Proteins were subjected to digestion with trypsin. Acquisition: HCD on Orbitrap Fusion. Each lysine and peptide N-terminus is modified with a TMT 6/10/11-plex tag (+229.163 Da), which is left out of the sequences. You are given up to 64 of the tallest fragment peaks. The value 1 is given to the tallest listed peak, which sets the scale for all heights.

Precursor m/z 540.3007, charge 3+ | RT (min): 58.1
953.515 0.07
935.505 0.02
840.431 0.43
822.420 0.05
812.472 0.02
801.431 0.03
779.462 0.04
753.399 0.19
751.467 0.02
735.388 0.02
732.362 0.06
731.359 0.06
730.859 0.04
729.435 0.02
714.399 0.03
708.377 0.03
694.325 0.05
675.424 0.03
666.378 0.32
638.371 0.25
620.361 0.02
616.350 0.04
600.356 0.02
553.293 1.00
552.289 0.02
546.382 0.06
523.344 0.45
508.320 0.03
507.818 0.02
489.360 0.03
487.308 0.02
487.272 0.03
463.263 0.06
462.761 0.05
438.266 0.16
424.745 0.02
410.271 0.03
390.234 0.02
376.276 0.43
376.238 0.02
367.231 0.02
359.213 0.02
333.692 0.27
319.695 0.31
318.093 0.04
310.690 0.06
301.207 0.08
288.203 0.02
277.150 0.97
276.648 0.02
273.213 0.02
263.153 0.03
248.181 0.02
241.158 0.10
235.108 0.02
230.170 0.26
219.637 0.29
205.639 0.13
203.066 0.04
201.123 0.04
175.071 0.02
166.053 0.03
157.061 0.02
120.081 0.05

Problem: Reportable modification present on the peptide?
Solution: No, none.

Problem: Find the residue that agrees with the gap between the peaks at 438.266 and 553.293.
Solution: A gap of 115.027 fits aspartate (D), residue mass 115.027.

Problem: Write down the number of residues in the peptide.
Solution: Residues: 10.

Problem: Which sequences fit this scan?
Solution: AHDLLSDDFK
P(correct): 99%

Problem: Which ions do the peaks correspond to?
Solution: 120.08 [imm F] | 175.07 [int. SD-28] | 201.12 [int. LS] | 203.07 [int. SD] | 219.64 [b2(2+)] | 230.17 [intact tag] | 273.21 [a1] | 277.15 [b3(2+)] | 301.21 [b1] | 318.09 [int. SDD] | 333.69 [b4(2+)] | 376.28 [y1] | 390.23 [b5(2+)] | 410.27 [a2] | 424.75 [b6-18(2+)] | 438.27 [b2] | 523.34 [y2] | 553.29 [b3] | 620.36 [y3-18] | 638.37 [y3] | 666.38 [b4] | 735.39 [y4-18] | 751.47 [a5] | 753.40 [y4] | 779.46 [b5] | 822.42 [y5-18] | 840.43 [y5] | 935.51 [y6-18] | 953.52 [y6]

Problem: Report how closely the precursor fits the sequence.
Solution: Since the calculated m/z is 540.2995, the error works out to +2.1 ppm.

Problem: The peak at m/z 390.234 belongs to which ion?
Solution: mz=390.234; ion=b5(2+); description=the first 5 residues (AHDLL), charge 2+

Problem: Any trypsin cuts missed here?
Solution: No missed cleavages.